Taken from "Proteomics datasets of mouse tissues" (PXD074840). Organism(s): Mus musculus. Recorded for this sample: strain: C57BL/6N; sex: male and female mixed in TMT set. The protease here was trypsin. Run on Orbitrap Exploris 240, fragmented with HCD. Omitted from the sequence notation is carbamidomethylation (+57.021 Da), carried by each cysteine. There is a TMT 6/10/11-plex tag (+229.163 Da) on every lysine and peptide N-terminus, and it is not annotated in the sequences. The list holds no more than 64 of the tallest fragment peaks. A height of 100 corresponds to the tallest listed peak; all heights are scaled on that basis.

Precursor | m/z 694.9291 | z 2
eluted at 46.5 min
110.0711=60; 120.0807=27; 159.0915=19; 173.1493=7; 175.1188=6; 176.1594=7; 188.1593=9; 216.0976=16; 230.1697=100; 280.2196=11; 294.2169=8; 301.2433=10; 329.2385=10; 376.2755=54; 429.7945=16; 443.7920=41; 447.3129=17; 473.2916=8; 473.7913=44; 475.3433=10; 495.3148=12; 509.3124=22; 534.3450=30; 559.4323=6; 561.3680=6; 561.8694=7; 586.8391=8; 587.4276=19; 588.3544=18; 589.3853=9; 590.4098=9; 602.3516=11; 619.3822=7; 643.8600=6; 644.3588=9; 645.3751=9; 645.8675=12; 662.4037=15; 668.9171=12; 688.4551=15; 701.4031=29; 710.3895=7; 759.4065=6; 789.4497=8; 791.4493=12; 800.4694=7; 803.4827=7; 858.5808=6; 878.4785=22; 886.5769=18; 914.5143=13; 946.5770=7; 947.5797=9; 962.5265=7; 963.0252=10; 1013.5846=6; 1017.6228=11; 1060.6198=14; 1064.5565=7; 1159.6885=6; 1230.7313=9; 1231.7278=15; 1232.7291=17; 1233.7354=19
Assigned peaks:
ion	m/z
cleaved tag	230.1697
a1+	301.2433
b1+	329.2385
y1+	376.2755
b3+	473.2916
y2+	475.3433
y3+	589.3853
y4+	688.4551
b5+	701.4031
b6+	800.4694
y5+	803.4827
b7+	914.5143
b8+	1013.5846
y8+	1060.6198
First choice: VGSLDVNVK
Certainty: very strong
Modifications: only the fixed ones; Chemical formula: C56[13C]8H111N13[15N]2O18; Calculated monoisotopic mass: 1387.8441 Da; Mass error: -0.3 ppm; Explained intensity: 29%; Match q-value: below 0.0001; Source protein: AHNAK nucleoprotein (Ahnak, E9Q616); Protein's organism: Mus musculus; Precursor neutral mass: 1387.844 Da; Stretches of unproven order: G2-S3